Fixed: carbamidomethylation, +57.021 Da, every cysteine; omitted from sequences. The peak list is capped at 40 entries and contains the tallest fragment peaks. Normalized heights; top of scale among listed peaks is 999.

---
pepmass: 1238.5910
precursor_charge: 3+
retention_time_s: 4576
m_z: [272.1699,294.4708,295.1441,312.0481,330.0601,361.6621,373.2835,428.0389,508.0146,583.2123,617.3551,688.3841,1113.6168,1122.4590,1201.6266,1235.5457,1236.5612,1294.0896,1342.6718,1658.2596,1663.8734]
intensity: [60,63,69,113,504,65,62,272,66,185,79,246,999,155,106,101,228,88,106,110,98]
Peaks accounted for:
y3 373.2835
y5 617.3551
y6 688.3841
y10 1113.6168
y12 1342.6718
b5 583.2123
b10 1122.4590
b11 1235.5457
internal FF 295.1441
Proposed peptide: DENHSPELEALQTGLNGGFFNTNDPQSLADEILK - possible, 60%
Precursor neutral mass: 3712.751 Da

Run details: Digestion enzyme: trypsin.